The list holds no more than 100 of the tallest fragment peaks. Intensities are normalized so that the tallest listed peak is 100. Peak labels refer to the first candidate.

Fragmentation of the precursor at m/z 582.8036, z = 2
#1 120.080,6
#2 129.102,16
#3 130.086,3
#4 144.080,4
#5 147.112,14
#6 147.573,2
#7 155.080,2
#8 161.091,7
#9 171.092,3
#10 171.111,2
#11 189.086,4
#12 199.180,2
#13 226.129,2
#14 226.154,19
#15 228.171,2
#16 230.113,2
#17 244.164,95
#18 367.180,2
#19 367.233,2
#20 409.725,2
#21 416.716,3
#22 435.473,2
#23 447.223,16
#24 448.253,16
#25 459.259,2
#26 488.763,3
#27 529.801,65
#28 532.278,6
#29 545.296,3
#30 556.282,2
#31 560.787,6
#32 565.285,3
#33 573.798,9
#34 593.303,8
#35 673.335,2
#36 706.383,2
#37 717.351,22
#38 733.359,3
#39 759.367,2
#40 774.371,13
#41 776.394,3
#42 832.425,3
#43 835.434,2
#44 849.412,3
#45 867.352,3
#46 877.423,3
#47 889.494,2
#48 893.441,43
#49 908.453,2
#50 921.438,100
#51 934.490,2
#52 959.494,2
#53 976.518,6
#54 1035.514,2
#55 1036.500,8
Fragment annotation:
ion	m/z
imm F	120.080
y1-18	129.102
y1-17	130.086
y1	147.112
a2	161.091
b2	189.086
y2-18	226.154
y2	244.164
y4	448.253
y9^2	488.763
y10^2	532.278
b5	545.296
prec-18^2	573.798
b7	717.351
b8	774.371
a9	893.441
b9	921.438
y9-17	959.494
y9	976.518
Potential peptides:
- TSSLRGDGFPK (99%)
Elemental formula: C50H81N15O17
Calculated mass: 1163.5935 Da
Mass error: -0.7 ppm
Explained intensity: 69%
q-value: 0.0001
Organism: Caenorhabditis elegans
Observed mass: 1163.593 Da

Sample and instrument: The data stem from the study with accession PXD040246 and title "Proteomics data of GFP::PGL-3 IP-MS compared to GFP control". The sample is from Caenorhabditis elegans. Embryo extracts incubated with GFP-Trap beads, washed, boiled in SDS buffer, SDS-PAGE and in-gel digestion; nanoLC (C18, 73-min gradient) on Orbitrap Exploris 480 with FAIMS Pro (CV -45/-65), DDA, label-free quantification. The sample: material: embryos; treatment: heat stress (26 °C); extract: GFP-Trap immunoprecipitation. The proteins had been digested by trypsin. Precursors were fragmented using HCD; instrument: Orbitrap Exploris 480.